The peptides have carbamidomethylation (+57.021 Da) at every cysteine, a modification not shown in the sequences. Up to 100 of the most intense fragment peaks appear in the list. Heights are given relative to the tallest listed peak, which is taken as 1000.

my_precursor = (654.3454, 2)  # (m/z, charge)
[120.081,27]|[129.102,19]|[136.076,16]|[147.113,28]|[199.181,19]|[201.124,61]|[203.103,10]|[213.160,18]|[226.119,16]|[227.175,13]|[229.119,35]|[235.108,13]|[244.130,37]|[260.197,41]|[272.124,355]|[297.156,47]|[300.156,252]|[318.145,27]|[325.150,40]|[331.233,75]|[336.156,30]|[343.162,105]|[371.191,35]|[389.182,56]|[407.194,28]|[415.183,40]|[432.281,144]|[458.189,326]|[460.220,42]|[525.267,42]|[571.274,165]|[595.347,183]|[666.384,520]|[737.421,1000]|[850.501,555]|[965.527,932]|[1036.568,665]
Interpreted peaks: y7 737.421 | y9 965.527 | y10 1036.568 | y8 850.501 | y6 666.384 | b2 272.124 | b4 458.189 | internal LAD 300.156 | y5 595.347 | b5 571.274 | y4 432.281 | b3 343.162 | y3 331.233 | internal DL-CO 201.124 | y2 260.197 | b3-H2O 325.150 | a2 244.130 | internal ADLA 371.191 | internal DL 229.119 | internal AYT 336.156 | internal AAYT 407.194 | y1 147.113 | internal AYT-H2O 318.145 | y1-H2O 129.102 | immonium Y 136.076 | internal AY 235.108
Rank 1: (carb)-DLADLAAYTALK (moderate)

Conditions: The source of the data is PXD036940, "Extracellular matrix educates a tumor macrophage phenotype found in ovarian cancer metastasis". The sample derives from Homo sapiens. Sample conditions: clinical group: ovarian cancer metastasis; extract: ECM enrichment, urea solubilization, trypsin digest. Digestion: trypsin. Instrument of acquisition: Q Exactive.